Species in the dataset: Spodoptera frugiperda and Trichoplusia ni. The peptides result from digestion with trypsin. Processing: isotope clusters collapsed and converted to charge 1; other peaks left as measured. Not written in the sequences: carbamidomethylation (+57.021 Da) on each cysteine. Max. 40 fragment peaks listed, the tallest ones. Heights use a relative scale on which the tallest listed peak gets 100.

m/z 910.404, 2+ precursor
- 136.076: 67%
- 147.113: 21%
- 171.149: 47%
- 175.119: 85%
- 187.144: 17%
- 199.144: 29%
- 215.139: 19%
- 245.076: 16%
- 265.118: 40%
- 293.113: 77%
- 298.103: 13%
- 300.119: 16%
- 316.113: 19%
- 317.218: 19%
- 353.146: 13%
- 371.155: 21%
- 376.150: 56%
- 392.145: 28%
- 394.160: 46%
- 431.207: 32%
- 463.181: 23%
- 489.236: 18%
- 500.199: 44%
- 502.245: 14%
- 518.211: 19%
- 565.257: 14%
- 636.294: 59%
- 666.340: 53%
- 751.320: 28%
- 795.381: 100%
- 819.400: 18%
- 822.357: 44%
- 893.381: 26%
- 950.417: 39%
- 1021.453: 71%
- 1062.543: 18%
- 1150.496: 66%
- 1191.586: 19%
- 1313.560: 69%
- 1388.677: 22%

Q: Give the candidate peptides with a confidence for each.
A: YETLYEAQADASSSER
Reliability: secure

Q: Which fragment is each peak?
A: 136.076 = imm. Y, 175.119 = y1, 187.144 = int(TL-CO), 215.139 = int(TL), 265.118 = a2, 293.113 = b2, 376.150 = b3-H2O, 394.160 = b3, 489.236 = b4-H2O, 565.257 = y5, 636.294 = y6, 751.320 = y7, 822.357 = y8, 950.417 = y9, 1021.453 = y10, 1150.496 = y11, 1313.560 = y12

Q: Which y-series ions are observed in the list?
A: y1, y5, y6, y7, y8, y9, y10, y11 and y12.

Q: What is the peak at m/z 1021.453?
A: m/z 1021.453 is due to y10, that is, the last 10 residues (AQADASSSER), charge 1+.